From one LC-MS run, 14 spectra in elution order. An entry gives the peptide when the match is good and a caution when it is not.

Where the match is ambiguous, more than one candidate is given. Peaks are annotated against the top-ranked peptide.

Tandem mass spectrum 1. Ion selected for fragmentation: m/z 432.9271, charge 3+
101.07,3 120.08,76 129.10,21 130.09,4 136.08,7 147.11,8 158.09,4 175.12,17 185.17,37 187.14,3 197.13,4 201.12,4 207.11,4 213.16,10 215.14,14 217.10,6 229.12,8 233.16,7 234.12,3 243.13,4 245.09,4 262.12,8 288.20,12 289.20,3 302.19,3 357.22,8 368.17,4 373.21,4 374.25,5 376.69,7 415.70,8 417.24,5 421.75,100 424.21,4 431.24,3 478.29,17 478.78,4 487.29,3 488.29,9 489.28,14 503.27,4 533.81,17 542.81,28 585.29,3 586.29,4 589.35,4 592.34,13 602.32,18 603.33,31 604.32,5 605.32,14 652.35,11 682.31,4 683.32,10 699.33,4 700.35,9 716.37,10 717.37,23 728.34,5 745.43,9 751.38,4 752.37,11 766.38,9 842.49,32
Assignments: 185.17 a2; 542.81 y9²⁺; 533.81 y9-H2O²⁺; 175.12 y1; 592.34 y10²⁺; 288.20 y2; 213.16 b2; 488.29 y4; 158.09 y1-NH3
Best match: LVTRPEIEALR
Estimated confidence: 0.70
Alternative assignments: other (confidence 0.30)

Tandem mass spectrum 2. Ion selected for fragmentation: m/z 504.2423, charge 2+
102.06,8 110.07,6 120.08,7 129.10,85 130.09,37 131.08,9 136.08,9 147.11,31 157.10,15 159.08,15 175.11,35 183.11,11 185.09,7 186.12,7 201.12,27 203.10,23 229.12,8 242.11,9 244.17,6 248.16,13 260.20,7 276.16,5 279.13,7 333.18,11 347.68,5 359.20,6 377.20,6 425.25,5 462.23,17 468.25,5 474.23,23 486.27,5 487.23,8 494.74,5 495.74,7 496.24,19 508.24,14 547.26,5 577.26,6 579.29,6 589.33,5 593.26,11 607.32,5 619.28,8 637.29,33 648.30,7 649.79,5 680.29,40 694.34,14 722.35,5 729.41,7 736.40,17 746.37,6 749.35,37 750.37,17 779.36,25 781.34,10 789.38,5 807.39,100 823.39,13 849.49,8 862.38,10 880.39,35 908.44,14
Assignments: 129.10 y1-H2O; 680.29 y6; 130.09 y1-NH3; 147.11 y1; 201.12 a2; 779.36 y7; 593.26 y5; 333.18 y3; 102.06 a1; 229.12 b2; 276.16 y2
Best match: EVVSMEGEK
Estimated confidence: 0.90
Modifications: none
Error: +5.9 ppm
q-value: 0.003

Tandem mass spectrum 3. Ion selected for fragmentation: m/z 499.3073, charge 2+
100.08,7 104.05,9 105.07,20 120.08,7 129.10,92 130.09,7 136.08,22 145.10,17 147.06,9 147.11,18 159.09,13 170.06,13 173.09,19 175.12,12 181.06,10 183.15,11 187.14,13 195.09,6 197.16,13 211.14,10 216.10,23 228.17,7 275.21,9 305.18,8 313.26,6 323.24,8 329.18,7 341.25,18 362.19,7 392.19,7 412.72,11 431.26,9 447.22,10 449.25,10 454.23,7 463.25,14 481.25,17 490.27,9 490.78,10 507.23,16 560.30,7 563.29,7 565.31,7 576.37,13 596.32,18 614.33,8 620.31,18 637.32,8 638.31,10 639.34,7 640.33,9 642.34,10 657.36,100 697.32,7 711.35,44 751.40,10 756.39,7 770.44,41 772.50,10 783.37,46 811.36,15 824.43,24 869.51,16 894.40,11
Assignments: 657.36 y5; 770.44 y6; 341.25 b3; 869.51 y7; 175.12 y1; 490.78 parent-NH3²⁺; 211.14 b2-NH3; 104.05 Imm-M; 640.33 y5-NH3; 323.24 b3-H2O; 228.17 b2; 639.34 y5-H2O; 329.18 y5²⁺; 313.26 a3
Best match: KVLIMTHR
Estimated confidence: 0.35
Alternative assignments: other (confidence 0.65)

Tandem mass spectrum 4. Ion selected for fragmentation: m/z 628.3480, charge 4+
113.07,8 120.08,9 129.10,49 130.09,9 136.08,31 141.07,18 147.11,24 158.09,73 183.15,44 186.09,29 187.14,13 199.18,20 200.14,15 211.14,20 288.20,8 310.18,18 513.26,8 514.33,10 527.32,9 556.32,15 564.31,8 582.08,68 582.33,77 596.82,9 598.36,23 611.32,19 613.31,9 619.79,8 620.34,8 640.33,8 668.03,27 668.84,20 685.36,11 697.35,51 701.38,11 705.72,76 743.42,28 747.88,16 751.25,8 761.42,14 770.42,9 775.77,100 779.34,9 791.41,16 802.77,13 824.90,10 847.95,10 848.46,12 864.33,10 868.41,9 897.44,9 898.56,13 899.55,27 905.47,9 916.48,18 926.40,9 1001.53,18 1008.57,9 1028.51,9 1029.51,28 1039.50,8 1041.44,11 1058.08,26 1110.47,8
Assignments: none
Best match: no reliable match
Some peaks fit a peptide that may have been co-isolated: KGEVIAYSGNTGGSSGPHLHFEIR, charge 4, m/z 629.07; its peaks: 288.20 y2; 527.32 b5; 564.31 y4; 598.36 b6; 701.38 y5; 761.42 b7; 848.46 b8; 905.47 b9

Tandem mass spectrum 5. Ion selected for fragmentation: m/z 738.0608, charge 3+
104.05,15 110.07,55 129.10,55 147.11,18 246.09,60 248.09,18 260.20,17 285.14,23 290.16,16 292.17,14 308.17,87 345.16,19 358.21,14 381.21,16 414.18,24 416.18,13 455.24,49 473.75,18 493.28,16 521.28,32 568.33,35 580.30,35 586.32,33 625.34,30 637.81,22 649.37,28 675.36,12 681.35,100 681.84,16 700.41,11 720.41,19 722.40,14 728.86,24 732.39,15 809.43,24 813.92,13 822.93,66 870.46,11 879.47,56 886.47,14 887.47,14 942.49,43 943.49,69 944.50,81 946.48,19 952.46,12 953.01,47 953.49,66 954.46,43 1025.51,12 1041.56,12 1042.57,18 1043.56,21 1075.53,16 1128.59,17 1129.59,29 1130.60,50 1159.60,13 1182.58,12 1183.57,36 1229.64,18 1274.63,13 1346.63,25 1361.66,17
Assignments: none
Best match: no confident match

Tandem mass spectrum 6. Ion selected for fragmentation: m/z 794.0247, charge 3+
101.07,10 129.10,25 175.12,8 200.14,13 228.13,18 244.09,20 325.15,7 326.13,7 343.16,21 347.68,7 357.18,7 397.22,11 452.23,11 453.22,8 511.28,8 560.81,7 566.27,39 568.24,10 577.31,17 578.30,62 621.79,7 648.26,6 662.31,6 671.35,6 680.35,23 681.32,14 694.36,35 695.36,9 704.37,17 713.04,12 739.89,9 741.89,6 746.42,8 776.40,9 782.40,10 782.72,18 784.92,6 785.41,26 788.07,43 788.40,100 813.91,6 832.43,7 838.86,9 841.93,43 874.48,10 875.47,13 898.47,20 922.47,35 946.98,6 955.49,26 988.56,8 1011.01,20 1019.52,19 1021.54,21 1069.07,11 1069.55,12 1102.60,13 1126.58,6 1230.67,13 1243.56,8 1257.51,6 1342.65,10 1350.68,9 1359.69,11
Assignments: none
Best match: not identified
Some peaks fit a peptide that may have been co-isolated: QDVQNLGFKDDVVEVKNGYGR, charge 3, m/z 794.07; its peaks: 175.12 y1; 244.09 b2; 343.16 b3; 452.23 y4; 566.27 y5; 694.36 y6; 922.47 y8; 1021.54 y9

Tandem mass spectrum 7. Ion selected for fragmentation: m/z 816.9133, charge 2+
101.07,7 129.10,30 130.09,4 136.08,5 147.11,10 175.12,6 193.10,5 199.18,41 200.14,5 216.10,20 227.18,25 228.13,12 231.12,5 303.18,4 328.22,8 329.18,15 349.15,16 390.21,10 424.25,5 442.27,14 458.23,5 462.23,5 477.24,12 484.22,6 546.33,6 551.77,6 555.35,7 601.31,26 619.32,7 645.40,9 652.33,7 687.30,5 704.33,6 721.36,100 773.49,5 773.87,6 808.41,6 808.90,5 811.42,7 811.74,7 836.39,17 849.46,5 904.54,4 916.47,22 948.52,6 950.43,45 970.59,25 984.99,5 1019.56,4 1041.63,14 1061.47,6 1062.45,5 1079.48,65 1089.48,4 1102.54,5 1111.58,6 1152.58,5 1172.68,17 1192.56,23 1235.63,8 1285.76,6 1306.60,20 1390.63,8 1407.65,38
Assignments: 129.10 y1-H2O; 228.13 b2; 147.11 y1; 1111.58 y10; 948.52 y9; 849.46 y8; 136.08 Imm-Y; 200.14 a2; 130.09 y1-NH3
Best match: LNMYYVAAAETMKK
Estimated confidence: 0.80
Alternative assignments: other (confidence 0.20)

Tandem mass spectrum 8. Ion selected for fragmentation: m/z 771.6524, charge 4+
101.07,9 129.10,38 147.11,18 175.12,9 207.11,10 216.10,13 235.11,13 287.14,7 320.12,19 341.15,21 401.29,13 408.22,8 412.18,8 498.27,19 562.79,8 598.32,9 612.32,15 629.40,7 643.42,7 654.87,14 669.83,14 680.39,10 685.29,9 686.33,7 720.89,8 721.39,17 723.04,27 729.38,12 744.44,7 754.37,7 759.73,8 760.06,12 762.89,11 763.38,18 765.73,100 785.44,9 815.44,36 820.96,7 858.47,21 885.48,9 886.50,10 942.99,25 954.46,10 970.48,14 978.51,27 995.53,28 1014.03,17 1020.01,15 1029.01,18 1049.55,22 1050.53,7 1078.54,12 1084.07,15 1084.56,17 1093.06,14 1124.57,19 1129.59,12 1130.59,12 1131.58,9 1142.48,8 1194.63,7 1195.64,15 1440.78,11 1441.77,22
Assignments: 129.10 y1-H2O; 815.44 y7; 1029.01 b19²⁺; 147.11 y1; 1020.01 b19-H2O²⁺; 1078.54 b20²⁺; 101.07 Imm-Q; 885.48 b8; 408.22 y7²⁺; 754.37 b7-H2O; 686.33 b19³⁺
Best match: TDKDPSKLNIYASHGSVDQVIPVSWAQK
Estimated confidence: 0.60
Alternative assignments: other (confidence 0.40)
Likely also present: GFDVEHNDIDLIR, charge 2, m/z 771.88; its peaks: 175.12 y1; 320.12 b3; 401.29 y3; 629.40 y5; 685.29 b6; 858.47 y7; 995.53 y8; 1124.57 y9; 1142.48 b10

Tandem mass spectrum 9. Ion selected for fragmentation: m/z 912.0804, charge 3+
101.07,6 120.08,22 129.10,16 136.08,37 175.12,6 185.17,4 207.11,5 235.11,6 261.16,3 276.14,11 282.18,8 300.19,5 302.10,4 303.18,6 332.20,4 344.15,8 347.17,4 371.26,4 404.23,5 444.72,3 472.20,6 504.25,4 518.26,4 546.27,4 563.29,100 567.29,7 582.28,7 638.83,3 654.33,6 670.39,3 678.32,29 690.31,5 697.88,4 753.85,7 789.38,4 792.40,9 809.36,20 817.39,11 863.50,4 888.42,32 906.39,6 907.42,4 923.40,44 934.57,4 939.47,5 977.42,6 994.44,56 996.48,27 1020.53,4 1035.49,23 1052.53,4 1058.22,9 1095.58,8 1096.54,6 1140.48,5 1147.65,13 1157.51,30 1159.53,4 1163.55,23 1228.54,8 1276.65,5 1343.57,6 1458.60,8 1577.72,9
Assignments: none
Best match: no reliable match

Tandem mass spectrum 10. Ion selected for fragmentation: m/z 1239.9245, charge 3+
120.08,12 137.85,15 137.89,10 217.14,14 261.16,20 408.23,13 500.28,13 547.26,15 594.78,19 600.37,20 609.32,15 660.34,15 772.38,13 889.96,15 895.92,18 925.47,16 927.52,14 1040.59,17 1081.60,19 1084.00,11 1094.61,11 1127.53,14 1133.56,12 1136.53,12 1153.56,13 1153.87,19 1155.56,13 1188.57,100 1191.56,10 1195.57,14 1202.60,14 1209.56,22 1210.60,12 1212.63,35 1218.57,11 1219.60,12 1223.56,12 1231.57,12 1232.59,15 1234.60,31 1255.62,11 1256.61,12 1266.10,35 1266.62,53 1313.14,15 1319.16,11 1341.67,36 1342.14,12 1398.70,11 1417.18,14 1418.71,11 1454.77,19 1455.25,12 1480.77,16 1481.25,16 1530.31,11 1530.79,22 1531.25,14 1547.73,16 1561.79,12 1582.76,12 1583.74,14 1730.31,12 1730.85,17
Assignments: none
Best match: no confident match
Some peaks fit a peptide that may have been co-isolated: IMSTNIVADEKLPVHEAVMNSNLEPVLYSFDIK, charge 3, m/z 1239.64; its peaks: 547.26 b5; 609.32 y5; 660.34 b6; 772.38 y6; 1081.60 y9

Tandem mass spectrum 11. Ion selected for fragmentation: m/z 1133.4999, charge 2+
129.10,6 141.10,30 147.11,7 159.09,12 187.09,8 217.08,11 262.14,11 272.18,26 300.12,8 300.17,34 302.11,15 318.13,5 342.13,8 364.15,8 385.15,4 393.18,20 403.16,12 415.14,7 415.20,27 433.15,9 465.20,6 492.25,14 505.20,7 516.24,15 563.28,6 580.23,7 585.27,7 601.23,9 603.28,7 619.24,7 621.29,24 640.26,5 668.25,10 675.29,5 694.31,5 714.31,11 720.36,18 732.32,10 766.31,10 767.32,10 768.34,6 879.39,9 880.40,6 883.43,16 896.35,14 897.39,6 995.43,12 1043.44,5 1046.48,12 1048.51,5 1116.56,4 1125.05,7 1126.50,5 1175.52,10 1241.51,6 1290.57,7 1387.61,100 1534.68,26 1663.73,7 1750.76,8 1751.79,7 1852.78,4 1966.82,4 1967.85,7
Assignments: none
Best match: none found

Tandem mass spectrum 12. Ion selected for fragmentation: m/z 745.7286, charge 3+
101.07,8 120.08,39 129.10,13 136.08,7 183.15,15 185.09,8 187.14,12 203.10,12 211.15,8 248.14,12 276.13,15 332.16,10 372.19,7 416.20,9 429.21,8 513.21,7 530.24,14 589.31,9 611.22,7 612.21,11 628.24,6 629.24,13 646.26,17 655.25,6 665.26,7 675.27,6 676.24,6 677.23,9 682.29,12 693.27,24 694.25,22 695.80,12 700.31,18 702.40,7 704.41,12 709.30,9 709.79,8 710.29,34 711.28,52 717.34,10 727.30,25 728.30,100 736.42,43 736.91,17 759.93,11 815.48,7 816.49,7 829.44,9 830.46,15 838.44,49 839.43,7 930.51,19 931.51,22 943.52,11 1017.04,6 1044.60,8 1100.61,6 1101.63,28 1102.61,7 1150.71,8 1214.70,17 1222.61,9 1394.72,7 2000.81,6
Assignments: 838.44 y15²⁺; 120.08 Imm-F; 129.10 y1-H2O; 203.10 b2; 943.52 y17²⁺; 332.16 b3-H2O; 829.44 y15-H2O²⁺; 1222.61 y10; 429.21 b4-H2O; 185.09 b2-H2O; 1394.72 y12; 1017.04 y18²⁺; 1100.61 b11
Best match: TTFPIPLATASSWDMDLIKK
Estimated confidence: 0.90
Modifications: none
Error: -0.8 ppm
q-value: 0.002

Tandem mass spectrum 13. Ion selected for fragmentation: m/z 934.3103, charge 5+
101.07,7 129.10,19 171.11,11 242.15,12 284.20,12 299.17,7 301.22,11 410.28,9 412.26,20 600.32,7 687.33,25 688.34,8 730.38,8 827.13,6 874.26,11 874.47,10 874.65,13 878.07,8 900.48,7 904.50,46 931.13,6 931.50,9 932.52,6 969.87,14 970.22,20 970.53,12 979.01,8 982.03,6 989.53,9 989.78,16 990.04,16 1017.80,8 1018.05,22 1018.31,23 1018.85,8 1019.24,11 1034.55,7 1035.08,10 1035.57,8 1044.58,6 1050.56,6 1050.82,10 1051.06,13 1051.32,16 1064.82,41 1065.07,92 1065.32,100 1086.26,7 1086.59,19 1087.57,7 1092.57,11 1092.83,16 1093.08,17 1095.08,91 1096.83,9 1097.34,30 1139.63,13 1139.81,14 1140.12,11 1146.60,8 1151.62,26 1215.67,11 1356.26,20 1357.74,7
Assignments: none
Best match: not identified

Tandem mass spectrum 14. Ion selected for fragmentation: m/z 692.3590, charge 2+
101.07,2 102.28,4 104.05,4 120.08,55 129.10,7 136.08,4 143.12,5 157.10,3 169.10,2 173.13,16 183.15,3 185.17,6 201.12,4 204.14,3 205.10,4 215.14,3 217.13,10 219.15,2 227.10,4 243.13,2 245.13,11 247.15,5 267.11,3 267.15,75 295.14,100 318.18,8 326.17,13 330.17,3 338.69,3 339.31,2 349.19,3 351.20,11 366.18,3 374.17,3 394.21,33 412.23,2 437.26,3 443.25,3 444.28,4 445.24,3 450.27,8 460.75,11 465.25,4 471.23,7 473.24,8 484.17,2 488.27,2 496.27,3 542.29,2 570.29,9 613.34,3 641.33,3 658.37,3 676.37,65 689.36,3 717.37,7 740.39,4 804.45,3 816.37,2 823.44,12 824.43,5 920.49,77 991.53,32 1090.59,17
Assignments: none
Best match: not identified

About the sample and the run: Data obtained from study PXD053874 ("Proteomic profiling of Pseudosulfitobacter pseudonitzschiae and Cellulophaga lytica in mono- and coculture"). Organisms in this study: Cellulophaga lytica and Pseudosulfitobacter pseudonitzschiae. The sample: material: cells from agar colonies; medium: RMAR agar (1.2% agar). Cleaved with trypsin. Spectra were acquired by HCD fragmentation; the instrument was Orbitrap Exploris 480.